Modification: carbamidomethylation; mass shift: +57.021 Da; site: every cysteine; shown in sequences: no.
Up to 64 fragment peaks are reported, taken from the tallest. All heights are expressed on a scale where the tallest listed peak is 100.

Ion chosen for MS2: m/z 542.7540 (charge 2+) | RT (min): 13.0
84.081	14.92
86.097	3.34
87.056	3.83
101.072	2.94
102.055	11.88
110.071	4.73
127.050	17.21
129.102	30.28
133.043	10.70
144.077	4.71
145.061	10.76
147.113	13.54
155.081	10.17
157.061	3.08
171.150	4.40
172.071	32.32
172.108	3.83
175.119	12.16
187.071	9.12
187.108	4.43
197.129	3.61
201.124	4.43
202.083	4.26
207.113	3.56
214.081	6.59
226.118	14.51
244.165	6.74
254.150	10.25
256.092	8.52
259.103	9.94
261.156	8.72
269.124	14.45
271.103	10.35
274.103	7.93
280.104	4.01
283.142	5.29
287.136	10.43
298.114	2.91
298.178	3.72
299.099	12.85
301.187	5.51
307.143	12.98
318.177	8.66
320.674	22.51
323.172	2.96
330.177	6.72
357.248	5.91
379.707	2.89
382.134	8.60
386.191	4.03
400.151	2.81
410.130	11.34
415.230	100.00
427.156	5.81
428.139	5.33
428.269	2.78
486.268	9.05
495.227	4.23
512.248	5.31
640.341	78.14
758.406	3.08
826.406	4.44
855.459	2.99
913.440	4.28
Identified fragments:
84.081  imm. K-NH3
87.056  imm. N
102.055  imm. E
127.050  int(SG-H2O)
129.102  y1-H2O
144.077  a2
145.061  int(SG)
147.113  y1
155.081  int(PG)
172.071  b2
187.071  int(GE)
202.083  int(NS)
226.118  int(PGA)
256.092  int(SGE-H2O)
259.103  b3
261.156  y2
269.124  int(PGN)
274.103  int(SGE)
283.142  int(GAPG)
298.114  b4-H2O
299.099  b4-NH3
318.177  y3
320.674  y7 2+
323.172  int(PGAP)
415.230  y4
427.156  b5-H2O
428.139  b5-NH3
486.268  y5
640.341  y7
826.406  y9
913.440  y10
Leading candidate: GNSGEPGAPGNK
Confidence: 0.99
Other candidates: nothing close
Modified residues: none | Calculated monoisotopic mass: 1083.4945 Da | Precursor mass error: -1.0 ppm | Matched intensity: 72% | Cleavages seen: 8 of 11

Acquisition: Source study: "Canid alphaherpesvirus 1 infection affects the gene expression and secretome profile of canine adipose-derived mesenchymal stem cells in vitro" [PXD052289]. The sample material stems from Canis lupus familiaris. The study asks how infection with canid alphaherpesvirus 1 changes canine adipose-derived mesenchymal stem cells. Cells from six donor dogs were left uninfected or infected, and the proteins they secreted into serum-free medium over 48 hours were profiled by label-free LC-MS/MS. Conditioned DMEM low glucose collected 48 h after infection (MOI 0.5) or mock; DTT/iodoacetamide, TCA/deoxycholate precipitation, trypsin digestion; EASY-nLC 1200 2 h gradient, Q Exactive Plus DDA top12; spectral counting. Conditions of this sample: material: secretome (conditioned medium) of adipose-derived mesenchymal stem cells; medium: DMEM low glucose. Proteins were cut into peptides with trypsin. Measured on Q Exactive Plus.